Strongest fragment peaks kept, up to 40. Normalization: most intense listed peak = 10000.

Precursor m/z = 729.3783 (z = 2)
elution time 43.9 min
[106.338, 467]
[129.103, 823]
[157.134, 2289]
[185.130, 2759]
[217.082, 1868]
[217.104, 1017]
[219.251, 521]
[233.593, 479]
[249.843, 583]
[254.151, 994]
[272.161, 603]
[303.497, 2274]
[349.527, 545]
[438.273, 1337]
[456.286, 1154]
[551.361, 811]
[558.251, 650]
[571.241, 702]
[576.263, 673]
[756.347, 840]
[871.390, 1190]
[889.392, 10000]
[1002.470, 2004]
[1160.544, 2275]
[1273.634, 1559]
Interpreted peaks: 157.134 a2, 185.130 b2, 217.082 internal-TD, 254.151 internal-LGT-H2O, 272.161 internal-LGT, 438.273 b5-H2O, 456.286 b5, 551.361 b6-H2O, 558.251 y5-H2O, 571.241 internal-PTDEQ, 576.263 y5, 871.390 y8-H2O, 889.392 y8, 1002.470 y9, 1160.544 y11, 1273.634 y12
Match: AILGTLPTDEQGKD
Certainty: probable, 90%
Calculated mass: 1456.7409 Da; Precursor error: +0.8 ppm; Intensity explained: 80%; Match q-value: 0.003; Species: Drosophila melanogaster; Measured neutral mass: 1456.742 Da; Residues the ladder does not order: A1-I2, G4-T5, P7-D9, E10-D14

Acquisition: Sample origin: Drosophila melanogaster. The sample: material: cultured cells; medium: Schneider's Drosophila medium; time: 48 h. Enzyme used for proteolysis: trypsin. Instrument used: Q Exactive HF. Fragmentation used: HCD.